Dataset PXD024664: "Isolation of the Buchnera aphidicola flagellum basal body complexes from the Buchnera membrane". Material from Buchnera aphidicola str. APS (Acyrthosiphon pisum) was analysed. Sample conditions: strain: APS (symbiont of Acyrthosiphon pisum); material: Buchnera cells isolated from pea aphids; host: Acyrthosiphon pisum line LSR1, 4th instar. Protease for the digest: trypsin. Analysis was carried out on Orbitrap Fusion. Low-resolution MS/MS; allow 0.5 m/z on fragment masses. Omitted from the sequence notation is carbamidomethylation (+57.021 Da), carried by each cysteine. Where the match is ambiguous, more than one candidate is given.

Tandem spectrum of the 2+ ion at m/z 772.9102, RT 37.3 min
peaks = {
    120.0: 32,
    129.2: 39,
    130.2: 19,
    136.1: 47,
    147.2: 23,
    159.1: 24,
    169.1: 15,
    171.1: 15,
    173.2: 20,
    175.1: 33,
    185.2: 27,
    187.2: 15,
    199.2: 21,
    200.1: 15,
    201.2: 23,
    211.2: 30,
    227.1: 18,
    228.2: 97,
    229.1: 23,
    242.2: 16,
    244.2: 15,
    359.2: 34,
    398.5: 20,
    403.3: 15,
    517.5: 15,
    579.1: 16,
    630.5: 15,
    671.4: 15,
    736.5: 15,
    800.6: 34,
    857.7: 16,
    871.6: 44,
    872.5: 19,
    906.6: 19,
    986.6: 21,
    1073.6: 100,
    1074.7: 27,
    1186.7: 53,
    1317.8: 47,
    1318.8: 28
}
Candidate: VQMLSDAGINIVER
Probability: 99%
Chemical formula: C65H113N19O22S
Precursor error: +2.0 ppm
Share of listed intensity explained: 53%
Bonds covered: 9 of 13
From protein: GTP cyclohydrolase-2 (ribA, P57359)
Measured neutral mass: 1543.806 Da
Annotated peaks:
1073.6  y10
228.2  b2
1186.7  y11
1317.8  y12
871.6  y8
359.2  b3
800.6  y7
175.1  y1
211.2  b2-NH3
1318.8  y12 13C
1074.7  y10 13C
986.6  y9
872.5  y8 13C
630.5  y5
403.3  y3